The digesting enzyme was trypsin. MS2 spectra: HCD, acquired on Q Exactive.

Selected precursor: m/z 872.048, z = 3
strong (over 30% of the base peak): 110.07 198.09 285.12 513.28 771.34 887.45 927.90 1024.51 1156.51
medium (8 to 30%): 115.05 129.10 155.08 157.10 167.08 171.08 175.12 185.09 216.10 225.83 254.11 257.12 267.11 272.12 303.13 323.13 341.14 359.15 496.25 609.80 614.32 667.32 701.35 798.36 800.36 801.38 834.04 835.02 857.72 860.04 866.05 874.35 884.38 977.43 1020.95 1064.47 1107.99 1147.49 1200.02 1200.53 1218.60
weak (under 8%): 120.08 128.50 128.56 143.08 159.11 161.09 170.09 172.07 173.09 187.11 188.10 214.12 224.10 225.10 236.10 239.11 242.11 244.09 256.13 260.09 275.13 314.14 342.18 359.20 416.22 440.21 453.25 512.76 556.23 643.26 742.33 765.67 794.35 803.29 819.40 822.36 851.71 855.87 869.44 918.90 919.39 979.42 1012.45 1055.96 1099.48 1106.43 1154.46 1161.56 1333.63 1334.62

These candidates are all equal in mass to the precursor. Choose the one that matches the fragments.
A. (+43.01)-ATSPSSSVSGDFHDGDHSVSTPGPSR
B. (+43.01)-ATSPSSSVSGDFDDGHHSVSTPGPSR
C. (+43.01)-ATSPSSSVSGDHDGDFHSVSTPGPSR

B, sequence (+43.01)-ATSPSSSVSGDFDDGHHSVSTPGPSR. Totals of matched b and y ions: 22 for A, 27 for B and 22 for C.

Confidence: probable, 90%
Peak assignments:
| m/z | ion |
|---|---|
| 175.12 | y1 |
| 359.20 | y3 |
| 416.22 | y4 |
| 513.28 | y5 |
| 614.32 | y6 |
| 701.35 | y7 |
| 887.45 | y9 |
| 1024.51 | y10 |
| 512.76 | y10++ |
| 1161.56 | y11 |
| 1218.60 | y12 |
| 609.80 | y12++ |
| 1333.63 | y13 |
| 667.32 | y13++ |
| 798.36 | y15++ |
| 855.87 | y16++ |
| 884.38 | y17++ |
| 927.90 | y18++ |
| 977.43 | y19++ |
| 1020.95 | y20++ |
| 1064.47 | y21++ |
| 1107.99 | y22++ |
| 1156.51 | y23++ |
| 771.34 | y23+++ |
| 1200.02 | y24++ |
| 800.36 | y24+++ |
| 834.04 | y25+++ |
| 115.05 | b1 |
| 216.10 | b2 |
| 303.13 | b3 |
| 342.18 | y3-NH3 |
| 496.25 | y5-NH3 |
| 869.44 | y9-H2O |
| 918.90 | y18-H2O++ |
| 919.39 | y18-NH3++ |
| 1012.45 | y20-NH3++ |
| 1055.96 | y21-NH3++ |
| 1099.48 | y22-NH3++ |
| 1147.49 | y23-H2O++ |
| 198.09 | b2-H2O |
| 285.12 | b3-H2O |
| 556.23 | b6-H2O |
| 643.26 | b7-H2O |
| 742.33 | b8-H2O |
| 188.10 | a2 |
| 275.13 | a3 |
| 866.05 | prec-H2O+++ |
| 155.08 | internal PG |
| 157.10 | internal SP-CO |
| 159.11 | internal SV-CO |
| 167.08 | internal SP-H2O |
| 185.09 | internal SP |
| 187.11 | internal SV |
| 224.10 | internal GPS-H2O |
| 225.10 | internal HS |
| 242.11 | internal GPS |
| 254.11 | internal SPS-H2O |
| 256.13 | internal TPG |
| 260.09 | internal SGD |
| 272.12 | internal SPS |
| 359.15 | internal SPSS |
| 110.07 | imm. H |
| 120.08 | imm. F |
| 1200.53 | y24++ isotope |